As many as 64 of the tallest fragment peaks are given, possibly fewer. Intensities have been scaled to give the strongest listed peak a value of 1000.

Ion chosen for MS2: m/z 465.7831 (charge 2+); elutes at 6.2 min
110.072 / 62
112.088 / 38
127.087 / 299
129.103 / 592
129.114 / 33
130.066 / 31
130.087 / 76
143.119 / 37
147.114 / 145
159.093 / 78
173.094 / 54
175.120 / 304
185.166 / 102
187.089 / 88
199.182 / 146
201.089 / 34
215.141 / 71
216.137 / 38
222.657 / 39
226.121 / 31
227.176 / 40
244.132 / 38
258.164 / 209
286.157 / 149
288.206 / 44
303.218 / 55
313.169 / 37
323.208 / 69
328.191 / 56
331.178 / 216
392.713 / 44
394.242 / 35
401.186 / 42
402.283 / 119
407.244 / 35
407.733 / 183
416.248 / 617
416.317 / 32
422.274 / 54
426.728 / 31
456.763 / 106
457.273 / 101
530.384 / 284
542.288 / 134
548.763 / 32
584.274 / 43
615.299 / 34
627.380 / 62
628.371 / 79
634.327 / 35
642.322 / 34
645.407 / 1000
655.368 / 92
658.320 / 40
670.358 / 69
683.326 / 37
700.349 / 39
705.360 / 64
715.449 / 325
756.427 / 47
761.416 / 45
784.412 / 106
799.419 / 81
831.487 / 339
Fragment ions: 645.407 (y_5), 416.248 (y_6^2+), 831.487 (y_6), 175.120 (y_1), 530.384 (y_4), 258.164 (a_2), 407.733 (y_6-NH3^2+), 286.157 (b_2), 402.283 (y_3), 457.273 (precursor-NH3^2+), 159.093 (Imm-W), 323.208 (y_5^2+), 303.218 (y_2), 401.186 (b_3), 216.137 (internal DK-CO), 112.088 (Imm-R-NH3), 244.132 (internal DK), 407.244 (y_6-H2O^2+), 129.114 (Imm-R)
Best hit: VWDKVKR, 99%
Mods: none; Calculated monoisotopic mass: 929.5447 Da; Explained intensity: 49%; Bonds covered: 6 of 6; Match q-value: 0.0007; Protein match: YopX protein (DEACI_1150, A0A8S0XAZ1); Protein's organism: Acididesulfobacillus acetoxydans

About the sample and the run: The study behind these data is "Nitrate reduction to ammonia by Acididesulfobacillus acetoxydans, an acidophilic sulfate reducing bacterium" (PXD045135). Sample organism: Acididesulfobacillus acetoxydans. Conditions of this sample: strain: DSM 29876; material: cells; medium: anoxic basal medium with glycerol and yeast extract; time: mid-exponential phase; treatment: nitrate as electron acceptor (20 mM nitrate). The peptides result from digestion with trypsin. Spectra were recorded on Orbitrap Exploris 480 using HCD fragmentation.